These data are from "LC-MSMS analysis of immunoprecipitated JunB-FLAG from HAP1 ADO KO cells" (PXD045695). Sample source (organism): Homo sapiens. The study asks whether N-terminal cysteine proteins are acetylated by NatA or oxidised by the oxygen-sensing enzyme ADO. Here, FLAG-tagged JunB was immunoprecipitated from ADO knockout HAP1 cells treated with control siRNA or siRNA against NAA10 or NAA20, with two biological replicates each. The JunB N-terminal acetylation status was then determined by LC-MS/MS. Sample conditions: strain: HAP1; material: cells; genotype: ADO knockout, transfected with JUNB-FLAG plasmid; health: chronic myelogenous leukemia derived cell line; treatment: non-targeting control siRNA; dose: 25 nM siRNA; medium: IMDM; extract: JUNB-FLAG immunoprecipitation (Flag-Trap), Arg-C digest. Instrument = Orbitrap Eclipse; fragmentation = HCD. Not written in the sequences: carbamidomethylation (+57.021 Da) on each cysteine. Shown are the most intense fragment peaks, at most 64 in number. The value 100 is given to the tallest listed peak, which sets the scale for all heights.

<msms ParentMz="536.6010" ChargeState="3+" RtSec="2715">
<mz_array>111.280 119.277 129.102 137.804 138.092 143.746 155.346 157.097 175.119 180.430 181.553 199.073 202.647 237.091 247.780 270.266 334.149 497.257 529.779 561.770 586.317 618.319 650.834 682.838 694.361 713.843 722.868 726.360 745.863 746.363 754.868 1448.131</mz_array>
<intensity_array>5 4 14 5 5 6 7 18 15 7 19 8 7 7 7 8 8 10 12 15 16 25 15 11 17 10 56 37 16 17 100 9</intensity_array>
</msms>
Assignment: VGSEIERMGLVM[Oxidation]DR 70%; else VGSEIERM[Oxidation]GLVMDR 25%
The doubt is over which residue is modified.
Source protein: Heterogeneous nuclear ribonucleoprotein M (HNRNPM, P52272)
Position in protein: 430-443
Species: Homo sapiens
Measured neutral mass: 1606.781 Da
Marked peaks, taking the likeliest candidate: 129.102 a2, 157.097 b2, 175.119 y1, 497.257 y8²⁺, 529.779 y9-CH4SO²⁺, 561.770 y9²⁺, 586.317 b11²⁺, 618.319 y10²⁺, 650.834 b12-H2O²⁺, 682.838 y11²⁺, 694.361 y12-CH4SO²⁺, 722.868 y13-CH4SO²⁺, 726.360 y12²⁺, 745.863 y13-H2O²⁺, 746.363 y13-NH3²⁺, 754.868 y13²⁺